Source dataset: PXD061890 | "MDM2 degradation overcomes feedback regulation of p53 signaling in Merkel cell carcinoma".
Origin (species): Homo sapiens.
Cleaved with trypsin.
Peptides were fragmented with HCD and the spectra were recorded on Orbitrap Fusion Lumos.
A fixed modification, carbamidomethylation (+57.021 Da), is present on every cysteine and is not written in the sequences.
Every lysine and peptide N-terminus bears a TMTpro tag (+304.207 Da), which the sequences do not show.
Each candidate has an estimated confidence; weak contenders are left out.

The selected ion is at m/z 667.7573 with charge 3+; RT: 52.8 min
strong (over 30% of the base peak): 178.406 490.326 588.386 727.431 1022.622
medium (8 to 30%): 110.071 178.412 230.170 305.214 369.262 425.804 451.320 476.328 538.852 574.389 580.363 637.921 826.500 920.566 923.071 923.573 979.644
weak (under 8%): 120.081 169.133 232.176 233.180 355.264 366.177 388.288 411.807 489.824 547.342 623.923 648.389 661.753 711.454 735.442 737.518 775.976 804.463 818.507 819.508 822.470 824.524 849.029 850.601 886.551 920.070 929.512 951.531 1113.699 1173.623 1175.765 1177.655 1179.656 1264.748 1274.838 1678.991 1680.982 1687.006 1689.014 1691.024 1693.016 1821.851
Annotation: 451.320 (y1 +K) | 580.363 (y2 +E) | 727.431 (y3 +F) | 826.500 (y4 +V) | 1022.622 (y6 +PV) | 1264.748 (y8 +LE) | 737.518 (b1 +K) | 369.262 (b1++) | 850.601 (b2 +L) | 425.804 (b2++) | 979.644 (b3 +E) | 490.326 (b3++) | 538.852 (b4++ +P) | 1175.765 (b5 +V) | 588.386 (b5++) | 1274.838 (b6 +V) | 637.921 (b6++) | 711.454 (b7++ +F) | 775.976 (b8++ +E) | 661.753 (precursor-H2O+++) | 120.081 (immonium F) | 305.214 (cleaved tag)
Proposed sequence: KLEPVVFEK (confident)
Precursor mass error: +0.4 ppm
Cleavages seen: 8 of 8
Source protein: Stromal membrane-associated protein 2 (SMAP2, Q8WU79)